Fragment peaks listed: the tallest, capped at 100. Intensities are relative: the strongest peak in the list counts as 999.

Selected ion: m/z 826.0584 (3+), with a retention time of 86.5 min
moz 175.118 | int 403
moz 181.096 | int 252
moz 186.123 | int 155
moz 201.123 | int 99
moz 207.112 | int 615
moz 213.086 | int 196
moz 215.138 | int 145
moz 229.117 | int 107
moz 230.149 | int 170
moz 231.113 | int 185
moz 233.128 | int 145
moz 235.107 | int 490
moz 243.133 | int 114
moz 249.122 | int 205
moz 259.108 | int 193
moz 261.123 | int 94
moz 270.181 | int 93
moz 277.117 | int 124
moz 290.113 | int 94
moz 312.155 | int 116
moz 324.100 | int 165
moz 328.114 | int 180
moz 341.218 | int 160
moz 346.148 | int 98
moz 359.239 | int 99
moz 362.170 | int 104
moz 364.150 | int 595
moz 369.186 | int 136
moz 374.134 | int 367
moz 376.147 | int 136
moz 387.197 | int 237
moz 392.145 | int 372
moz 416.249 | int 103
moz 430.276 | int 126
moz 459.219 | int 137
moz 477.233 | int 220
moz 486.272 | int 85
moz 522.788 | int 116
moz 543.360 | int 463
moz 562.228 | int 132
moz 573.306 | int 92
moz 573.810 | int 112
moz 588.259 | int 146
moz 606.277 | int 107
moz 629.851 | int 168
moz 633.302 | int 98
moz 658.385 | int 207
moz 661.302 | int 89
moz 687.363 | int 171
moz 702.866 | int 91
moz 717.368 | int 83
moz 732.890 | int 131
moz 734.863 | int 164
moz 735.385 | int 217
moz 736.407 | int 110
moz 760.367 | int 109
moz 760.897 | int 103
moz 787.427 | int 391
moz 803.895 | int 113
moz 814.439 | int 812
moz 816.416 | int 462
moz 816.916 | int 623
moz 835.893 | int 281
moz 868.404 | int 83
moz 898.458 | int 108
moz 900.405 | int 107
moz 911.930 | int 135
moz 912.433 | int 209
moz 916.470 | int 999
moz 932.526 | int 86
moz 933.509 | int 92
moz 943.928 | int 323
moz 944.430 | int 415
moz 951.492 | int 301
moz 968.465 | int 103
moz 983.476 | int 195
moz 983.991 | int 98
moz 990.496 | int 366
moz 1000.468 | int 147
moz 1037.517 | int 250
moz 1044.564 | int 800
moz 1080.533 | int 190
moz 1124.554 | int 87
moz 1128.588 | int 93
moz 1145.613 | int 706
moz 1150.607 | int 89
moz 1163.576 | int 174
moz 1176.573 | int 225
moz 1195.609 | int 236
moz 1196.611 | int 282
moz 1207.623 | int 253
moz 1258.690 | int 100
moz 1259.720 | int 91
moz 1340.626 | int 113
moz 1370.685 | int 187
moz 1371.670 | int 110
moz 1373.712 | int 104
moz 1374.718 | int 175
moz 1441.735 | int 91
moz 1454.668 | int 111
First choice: SFELLSESDGALM[+15.9949]EHPEVSQVR, confident
Modified residues: oxidation on M13 | Chemical formula: C105H166N28O39S | Calculated monoisotopic mass: 2475.1588 Da | Cleavages seen: 11 of 21 | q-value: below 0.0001 | Source protein: Bestrophin-1 (BEST1, O76090) | Taxon: Homo sapiens | Stretches of unproven order: S1-F2, S8-D9, G10-M13, P16-V21
Peak assignments: 175.118 y1 +R, 814.439 y7, 951.492 y8 +H, 1080.533 y9 +E, 734.863 y13++, 835.893 y15++ +SD, 900.405 y16++ +E, 943.928 y17++ +S, 1000.468 y18++ +L, 235.107 b2 +SF, 364.150 b3 +E, 477.233 b4 +L, 1163.576 y10-CH4SO, 702.866 y13-CH4SO++, 803.895 y15-CH4SO++, 911.930 y17-CH4SO++, 968.465 y18-CH4SO++, 459.219 b4-H2O, 207.112 a2, 912.433 y17-CH4SO++ isotope, 944.430 y17++ isotope
Probably mixed in: EFDLTKEEDLAALR (2+, m/z 825.42): 277.117 b2, 359.239 y3, 392.145 b3, 430.276 y4, 543.360 y5, 606.277 b5, 658.385 y6, 787.427 y7, 916.470 y8, 1044.564 y9, 1145.613 y10, 1258.690 y11

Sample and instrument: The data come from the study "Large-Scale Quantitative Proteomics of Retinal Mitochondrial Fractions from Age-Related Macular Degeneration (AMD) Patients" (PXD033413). The origin of the sample is Homo sapiens. Recorded for this sample: material: retinal pigment epithelium, organelle-enriched fraction; clinical group: early AMD (Minnesota Grading System stage 2). Protease used: trypsin. Spectra were acquired on Orbitrap Fusion Lumos.